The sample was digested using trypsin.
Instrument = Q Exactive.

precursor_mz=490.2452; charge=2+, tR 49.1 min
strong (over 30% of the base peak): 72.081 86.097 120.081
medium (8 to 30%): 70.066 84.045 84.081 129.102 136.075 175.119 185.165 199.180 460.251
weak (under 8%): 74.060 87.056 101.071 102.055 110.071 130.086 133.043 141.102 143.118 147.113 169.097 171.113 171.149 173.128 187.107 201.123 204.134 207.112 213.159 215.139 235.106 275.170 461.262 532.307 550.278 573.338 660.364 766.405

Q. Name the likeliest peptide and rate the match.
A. GDFSIEVGR, probability 0.99

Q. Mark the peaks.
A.
mz,ion
72.081,V immonium
84.045,E-H2O immonium
86.097,L/I immonium
102.055,E immonium
120.081,F immonium
173.128,int. SI-CO
175.119,y1
201.123,int. SI
207.112,int. FS-CO
235.106,int. FS
460.251,y4
573.338,y5
660.364,y6

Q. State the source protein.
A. Nucleoside diphosphate kinase (PANT1444_LOCUS17155, A0A7S0HS77), residues 146 to 154.

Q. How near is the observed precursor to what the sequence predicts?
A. The calculated value is m/z 490.2458, and the resulting error is -1.2 ppm.

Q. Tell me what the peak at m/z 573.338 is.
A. Ion y5 is the peak at m/z 573.338: the last 5 residues (IEVGR), charge 1+.

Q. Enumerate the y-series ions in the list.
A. y1, y4, y5 and y6.